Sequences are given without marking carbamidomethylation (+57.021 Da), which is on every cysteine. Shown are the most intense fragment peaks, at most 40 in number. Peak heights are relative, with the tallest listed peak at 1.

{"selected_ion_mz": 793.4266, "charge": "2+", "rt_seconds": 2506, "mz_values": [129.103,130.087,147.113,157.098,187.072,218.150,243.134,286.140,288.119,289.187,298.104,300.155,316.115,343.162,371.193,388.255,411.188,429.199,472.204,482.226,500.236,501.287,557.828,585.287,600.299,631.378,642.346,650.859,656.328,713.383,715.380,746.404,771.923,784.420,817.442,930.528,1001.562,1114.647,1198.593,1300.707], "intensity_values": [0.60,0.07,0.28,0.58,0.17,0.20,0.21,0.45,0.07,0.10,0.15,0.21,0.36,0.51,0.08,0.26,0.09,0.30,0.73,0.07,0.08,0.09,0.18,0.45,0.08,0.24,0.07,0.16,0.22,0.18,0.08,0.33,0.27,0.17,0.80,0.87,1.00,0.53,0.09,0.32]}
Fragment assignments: 129.10 a1 | 130.09 y1-NH3 | 147.11 y1 | 157.10 b1 | 187.07 EG internal | 218.15 y2 | 243.13 EL internal | 286.14 b2 | 289.19 y3 | 298.10 EGE-H2O internal | 300.16 GEL internal | 316.12 EGE internal | 343.16 b3 | 371.19 GELA internal | 388.26 y4 | 429.20 EGEL internal | 472.20 b4 | 501.29 y10^2+ | 557.83 y11^2+ | 585.29 b5 | 631.38 y6 | 642.35 y13-NH3^2+ | 650.86 y13^2+ | 656.33 b6 | 715.38 y14^2+ | 746.40 y7 | 784.42 p-H2O^2+ | 817.44 y8 | 930.53 y9 | 1001.56 y10 | 1114.65 y11 | 1198.59 b11 | 1300.71 y13
Peptide call: [Carbamyl]-LEGELALADKDVAAK [high, 90%]
Precursor mass error: +1.7 ppm | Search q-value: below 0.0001 | Protein: AHNAK nucleoprotein 2 (Ahnak2, A0A7N9VR94) | Organism: Mus musculus | Residues whose order the peaks leave open: K10-D11

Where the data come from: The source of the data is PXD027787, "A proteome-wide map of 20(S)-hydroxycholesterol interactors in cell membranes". Organism(s): Mus musculus. A biotinylated, photoreactive chemoproteomics probe mimicking the osteogenic oxysterol 20(S)-hydroxycholesterol was used to map its protein interactors in membranes of living mouse fibroblasts. Probe pulldowns with competition by 20(S)-hydroxycholesterol and related sterols were quantified by TMT multiplexing or label-free analysis. Experimental condition: strain: NIH3T3; material: cell lysate; extract: biotinylated 20(S)-hydroxycholesterol probe pulldown. Digestion enzyme: trypsin. Fragmented by HCD.